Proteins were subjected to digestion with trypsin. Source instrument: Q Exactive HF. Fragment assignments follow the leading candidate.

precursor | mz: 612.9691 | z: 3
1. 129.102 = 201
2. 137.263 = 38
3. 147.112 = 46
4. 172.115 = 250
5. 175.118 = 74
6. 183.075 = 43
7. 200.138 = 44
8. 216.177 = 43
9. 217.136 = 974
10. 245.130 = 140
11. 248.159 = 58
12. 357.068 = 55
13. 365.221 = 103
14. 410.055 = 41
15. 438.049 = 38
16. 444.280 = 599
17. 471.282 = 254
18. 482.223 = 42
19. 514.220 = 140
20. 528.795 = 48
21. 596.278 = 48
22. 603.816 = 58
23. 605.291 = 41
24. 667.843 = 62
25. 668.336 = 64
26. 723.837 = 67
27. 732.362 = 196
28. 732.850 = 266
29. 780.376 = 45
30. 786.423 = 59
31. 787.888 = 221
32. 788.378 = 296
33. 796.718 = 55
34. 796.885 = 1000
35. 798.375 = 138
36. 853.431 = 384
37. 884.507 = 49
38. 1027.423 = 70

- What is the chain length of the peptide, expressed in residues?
  A total of 14 residues.

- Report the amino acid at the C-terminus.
  K = lysine.

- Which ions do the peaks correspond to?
    796.885 y12++
  217.136 a2+
  853.431 y13++
  788.378 y12-NH3++
  471.282 y7++
  787.888 y12-H2O++
  129.102 y1-H2O+
  732.362 y11++
  245.130 b2+
  667.843 y10++
  528.795 y8++
  147.112 y1+

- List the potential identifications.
  MIEEYDDKRRPQEK
Conf.: 99%

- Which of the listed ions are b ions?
  b2.